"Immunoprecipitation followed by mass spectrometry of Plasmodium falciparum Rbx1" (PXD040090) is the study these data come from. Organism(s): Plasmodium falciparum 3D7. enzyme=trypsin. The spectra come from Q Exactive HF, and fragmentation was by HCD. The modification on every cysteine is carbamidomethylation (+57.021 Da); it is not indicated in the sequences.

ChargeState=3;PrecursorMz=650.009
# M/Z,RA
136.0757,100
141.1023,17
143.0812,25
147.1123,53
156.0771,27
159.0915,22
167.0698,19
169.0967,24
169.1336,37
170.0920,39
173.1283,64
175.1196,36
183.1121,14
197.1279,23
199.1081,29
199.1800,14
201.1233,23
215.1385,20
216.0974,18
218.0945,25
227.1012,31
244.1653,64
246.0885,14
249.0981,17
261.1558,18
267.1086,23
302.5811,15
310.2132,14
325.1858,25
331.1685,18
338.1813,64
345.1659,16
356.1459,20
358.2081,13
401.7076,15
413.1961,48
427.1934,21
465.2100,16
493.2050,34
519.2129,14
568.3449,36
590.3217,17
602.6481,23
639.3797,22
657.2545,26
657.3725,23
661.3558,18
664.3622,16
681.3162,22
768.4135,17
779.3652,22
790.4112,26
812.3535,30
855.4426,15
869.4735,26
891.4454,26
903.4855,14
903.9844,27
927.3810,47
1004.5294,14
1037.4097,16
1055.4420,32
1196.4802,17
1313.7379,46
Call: AAPEEHPVLLTEAPLNPK plus a sodium ion in place of a proton (+21.982 Da), site not determined
Reliability: 90%
Species: Plasmodium falciparum; Precursor neutral mass: 1947.005 Da
Fragment assignments:
b2+ 143.0812
y1+ 147.1123
y2+ 244.1653
int PVL 310.2132
int PLN 325.1858
int PEE 356.1459
y3+ 358.2081
int PEEH 493.2050
y5+ 568.3449
y16+++ 602.6481
y6+ 639.3797
y12++ 657.3725
y7+ 790.4112
y8+ 891.4454
y9+ 1004.5294
y12+ 1313.7379